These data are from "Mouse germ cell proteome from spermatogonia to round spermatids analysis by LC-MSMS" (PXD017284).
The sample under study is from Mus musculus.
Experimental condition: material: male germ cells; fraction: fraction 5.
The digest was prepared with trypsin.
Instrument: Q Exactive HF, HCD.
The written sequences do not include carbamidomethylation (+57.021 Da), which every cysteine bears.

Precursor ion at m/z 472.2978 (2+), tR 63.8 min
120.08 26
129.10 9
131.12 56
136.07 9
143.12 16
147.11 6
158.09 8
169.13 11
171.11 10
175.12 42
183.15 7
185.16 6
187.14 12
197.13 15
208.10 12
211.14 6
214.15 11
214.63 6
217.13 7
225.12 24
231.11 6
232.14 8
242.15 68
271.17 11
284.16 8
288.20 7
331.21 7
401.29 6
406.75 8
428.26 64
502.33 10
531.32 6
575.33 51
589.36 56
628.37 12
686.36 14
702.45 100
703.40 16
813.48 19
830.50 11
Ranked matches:
1. IQLSTLLR [60%]
2. LQISTLLR [40%]
Measured neutral mass: 942.581 Da
Fragment ions under the best match: y6 = 702.45; b2 = 242.15; y5 = 589.36; y1 = 175.12; b2-NH3 = 225.12; y7-NH3 = 813.48; y7 = 830.50; y2-NH3 = 271.17; a2 = 214.15; y4 = 502.33; y1-NH3 = 158.09; y7-H2O++ = 406.75; y2 = 288.20; y3 = 401.29